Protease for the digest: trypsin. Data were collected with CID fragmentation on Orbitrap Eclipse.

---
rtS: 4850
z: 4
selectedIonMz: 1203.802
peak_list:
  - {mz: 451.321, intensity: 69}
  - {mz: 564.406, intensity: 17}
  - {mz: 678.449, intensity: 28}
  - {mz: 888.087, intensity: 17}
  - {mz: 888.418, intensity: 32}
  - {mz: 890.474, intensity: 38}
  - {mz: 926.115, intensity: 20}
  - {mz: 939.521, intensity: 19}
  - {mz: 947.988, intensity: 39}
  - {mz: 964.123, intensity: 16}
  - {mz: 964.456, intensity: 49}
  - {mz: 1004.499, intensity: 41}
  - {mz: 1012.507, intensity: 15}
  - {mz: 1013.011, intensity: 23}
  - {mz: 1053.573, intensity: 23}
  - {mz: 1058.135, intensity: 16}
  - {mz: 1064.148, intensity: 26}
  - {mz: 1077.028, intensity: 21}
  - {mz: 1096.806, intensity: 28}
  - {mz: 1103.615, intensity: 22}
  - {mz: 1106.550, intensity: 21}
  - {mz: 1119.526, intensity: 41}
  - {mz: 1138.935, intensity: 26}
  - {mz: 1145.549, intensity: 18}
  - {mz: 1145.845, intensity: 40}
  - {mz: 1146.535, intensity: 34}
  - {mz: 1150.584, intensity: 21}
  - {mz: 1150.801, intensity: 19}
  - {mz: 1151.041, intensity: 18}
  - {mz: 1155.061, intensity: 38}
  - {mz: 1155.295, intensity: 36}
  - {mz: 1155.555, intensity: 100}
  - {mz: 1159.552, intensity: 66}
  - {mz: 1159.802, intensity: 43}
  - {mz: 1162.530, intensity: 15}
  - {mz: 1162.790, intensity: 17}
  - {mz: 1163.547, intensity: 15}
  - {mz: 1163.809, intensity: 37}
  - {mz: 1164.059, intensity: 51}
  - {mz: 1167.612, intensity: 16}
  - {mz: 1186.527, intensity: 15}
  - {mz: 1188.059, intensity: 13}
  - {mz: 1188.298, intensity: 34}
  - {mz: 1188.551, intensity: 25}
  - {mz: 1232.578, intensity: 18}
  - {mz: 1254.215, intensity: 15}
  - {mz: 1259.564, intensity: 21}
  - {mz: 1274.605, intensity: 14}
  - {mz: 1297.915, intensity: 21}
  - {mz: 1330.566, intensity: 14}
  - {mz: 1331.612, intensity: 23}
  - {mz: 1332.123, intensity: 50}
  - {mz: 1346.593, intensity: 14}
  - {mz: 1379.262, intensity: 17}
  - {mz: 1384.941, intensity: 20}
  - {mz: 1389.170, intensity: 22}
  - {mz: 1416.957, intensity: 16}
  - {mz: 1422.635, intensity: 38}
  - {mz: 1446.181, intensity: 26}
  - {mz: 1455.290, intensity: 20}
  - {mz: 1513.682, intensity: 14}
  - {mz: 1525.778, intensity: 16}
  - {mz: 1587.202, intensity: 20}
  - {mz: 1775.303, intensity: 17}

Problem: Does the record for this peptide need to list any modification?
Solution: Yes, the peptide carries a TMTpro tag on the N-terminus, a TMTpro tag on K9, phosphorylation on S20, oxidation on M29 and a TMTpro tag on K32.

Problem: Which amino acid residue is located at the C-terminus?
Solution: K = lysine.

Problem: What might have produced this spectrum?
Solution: {"[+304.2071]-NEINNDDIK[+304.2071]DDEEHEQDIDS[+79.9663]DDMNINNNM[+15.9949]NIK[+304.2071]": "99%"}

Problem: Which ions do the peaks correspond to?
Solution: 451.32 y1, 564.41 y2, 678.45 y3, 888.09 b17(3+), 888.42 b17(3+) iso1, 890.47 b10(2+), 939.52 y5, 947.99 b11(2+), 964.12 b19(3+), 964.46 b19(3+) iso1, 1004.50 b6, 1012.51 b12(2+), 1013.01 b12(2+) iso1, 1053.57 y6, 1058.14 b21(3+), 1077.03 b13(2+), 1103.62 y7-64, 1119.53 b7, 1145.55 b14(2+), 1150.58 y7-17, 1167.61 y7, 1330.57 y19(2+), 1331.61 b17(2+), 1332.12 b17(2+) iso1, 1346.59 y28(3+), 1525.78 y10

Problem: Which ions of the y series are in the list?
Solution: y1, y2, y3, y5, y6, y7, y10, y19 and y28.

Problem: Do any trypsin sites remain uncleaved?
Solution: The number of missed sites is 1: after K9.

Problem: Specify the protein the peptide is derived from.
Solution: Zinc finger protein, putative (PF3D7_0930400.1, Q8I2L0), residues 587 to 618; number of other genes with the same peptide: 1.

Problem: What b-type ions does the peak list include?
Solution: b6, b7, b10, b11, b12, b13, b14, b17, b19 and b21.